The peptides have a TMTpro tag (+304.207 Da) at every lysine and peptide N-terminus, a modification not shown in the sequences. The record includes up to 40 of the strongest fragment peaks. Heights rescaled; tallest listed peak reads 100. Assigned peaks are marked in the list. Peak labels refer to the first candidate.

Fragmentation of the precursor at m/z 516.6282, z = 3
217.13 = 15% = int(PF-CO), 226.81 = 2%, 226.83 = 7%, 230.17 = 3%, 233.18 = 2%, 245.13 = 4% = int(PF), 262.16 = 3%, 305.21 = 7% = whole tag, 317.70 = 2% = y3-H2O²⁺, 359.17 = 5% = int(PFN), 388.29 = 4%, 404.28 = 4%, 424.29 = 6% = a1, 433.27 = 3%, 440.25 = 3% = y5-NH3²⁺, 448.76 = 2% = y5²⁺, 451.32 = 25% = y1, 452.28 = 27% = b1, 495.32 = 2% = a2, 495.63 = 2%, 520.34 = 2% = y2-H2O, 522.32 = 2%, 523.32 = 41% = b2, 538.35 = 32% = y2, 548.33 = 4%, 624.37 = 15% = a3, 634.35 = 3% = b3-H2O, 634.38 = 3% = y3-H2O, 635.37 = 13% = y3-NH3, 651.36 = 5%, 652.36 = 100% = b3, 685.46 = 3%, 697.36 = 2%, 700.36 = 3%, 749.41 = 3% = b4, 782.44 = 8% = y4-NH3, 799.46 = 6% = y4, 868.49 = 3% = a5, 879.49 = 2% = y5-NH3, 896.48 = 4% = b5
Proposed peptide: FAEPFNSK
Match confidence: 99%
PTMs: only the fixed ones; Molecular formula: C60[13C]14H112N12[15N]4O19; Calculated monoisotopic mass: 1546.8641 Da; Cleavages seen: 7 of 7; Species: Bdellovibrio bacteriovorus; Precursor neutral mass: 1546.863 Da

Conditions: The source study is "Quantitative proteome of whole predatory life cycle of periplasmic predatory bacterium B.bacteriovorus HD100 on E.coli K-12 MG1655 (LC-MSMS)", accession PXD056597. The biological material was derived from Bdellovibrio bacteriovorus HD100. Recorded for this sample: strain: HD100 and K-12 MG1655; material: cell pellet; genotype: wild type; medium: Ca/HEPES buffer. Proteolysis: trypsin. Acquisition instrument: Orbitrap Fusion Lumos.